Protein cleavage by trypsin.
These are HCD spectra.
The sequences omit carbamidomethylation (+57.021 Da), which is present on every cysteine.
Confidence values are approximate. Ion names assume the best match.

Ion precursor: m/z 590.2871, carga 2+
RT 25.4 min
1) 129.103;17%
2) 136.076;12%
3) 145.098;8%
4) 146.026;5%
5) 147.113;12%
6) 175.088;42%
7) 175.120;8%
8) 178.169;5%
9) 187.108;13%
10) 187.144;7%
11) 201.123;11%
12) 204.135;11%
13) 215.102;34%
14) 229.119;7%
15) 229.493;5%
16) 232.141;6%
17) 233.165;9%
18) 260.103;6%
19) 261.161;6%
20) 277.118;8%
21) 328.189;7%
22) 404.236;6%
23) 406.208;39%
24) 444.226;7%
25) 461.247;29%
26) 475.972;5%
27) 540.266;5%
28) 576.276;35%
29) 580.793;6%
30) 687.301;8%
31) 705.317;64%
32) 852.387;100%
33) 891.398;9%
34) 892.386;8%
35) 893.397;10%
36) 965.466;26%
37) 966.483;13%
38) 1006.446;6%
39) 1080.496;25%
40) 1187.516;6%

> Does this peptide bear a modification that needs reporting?
No reportable modification.

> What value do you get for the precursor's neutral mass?
Neutral mass: 1178.560 Da; formula: (m/z − 1.00728) × 2.

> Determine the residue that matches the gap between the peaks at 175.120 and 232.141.
Subtraction gives 57.021, which matches the residue mass of glycine (G) (57.021).

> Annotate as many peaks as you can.
852.387 is y7; 705.317 is y6; 576.276 is y5; 215.102 is b2; 461.247 is y4; 965.466 is y8; 1080.496 is y9; 187.108 is a2; 201.123 is internal-DI-CO; 233.165 is internal-IF-CO; 175.120 is y1; 277.118 is internal-FE; 687.301 is y6-H2O; 328.189 is b3; 229.119 is internal-DI; 444.226 is y4-NH3; 232.141 is y2; 261.161 is internal-IF

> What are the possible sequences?
1. VDIFEDTQGR | almost certain

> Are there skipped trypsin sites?
Zero missed sites.

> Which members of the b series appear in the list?
b2 and b3.

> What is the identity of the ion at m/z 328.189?
At m/z 328.189: b3, corresponding to the first 3 residues (VDI), charge 1+.

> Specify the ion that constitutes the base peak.
m/z 852.387 is due to y7, that is, the last 7 residues (FEDTQGR), charge 1+.